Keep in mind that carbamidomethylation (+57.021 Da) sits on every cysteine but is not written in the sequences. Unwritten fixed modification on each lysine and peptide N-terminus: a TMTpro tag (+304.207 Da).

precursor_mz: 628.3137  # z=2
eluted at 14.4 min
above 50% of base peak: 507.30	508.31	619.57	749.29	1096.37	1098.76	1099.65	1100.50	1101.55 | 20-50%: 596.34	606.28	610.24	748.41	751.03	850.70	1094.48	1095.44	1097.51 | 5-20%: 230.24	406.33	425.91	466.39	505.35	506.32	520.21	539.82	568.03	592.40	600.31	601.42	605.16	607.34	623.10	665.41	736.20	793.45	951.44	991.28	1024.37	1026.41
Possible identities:
1. TVCAGGCAR (confidence 90%)
Monoisotopic mass: 1254.6134 Da
Intensity explained: 18%
Source protein: Receptor tyrosine-protein kinase erbB-2 (ERBB2, P04626)
Neutral mass: 1254.613 Da
Stretches of unproven order: G6-R9
Matched peaks:
520.21  y5
425.91  y8(2+)
505.35  b2
665.41  b3
736.20  b4
793.45  b5
406.33  b1 or y3
850.70  y8 or b6
619.57  precursor-18(2+)

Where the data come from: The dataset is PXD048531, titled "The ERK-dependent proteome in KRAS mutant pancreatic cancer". The sample material stems from Homo sapiens. Sample conditions: material: cultured cells; health: pancreatic ductal adenocarcinoma (KRAS mutant); extract: total peptides (global proteome); multiplexed conditions: SCH772984 1 uM vs vehicle (DMSO), 1 h and 24 h; fraction: 16. The proteins had been digested by trypsin. Mass spectrometer Orbitrap Fusion Lumos, fragmentation CID. Fragment tolerance: 0.5 m/z.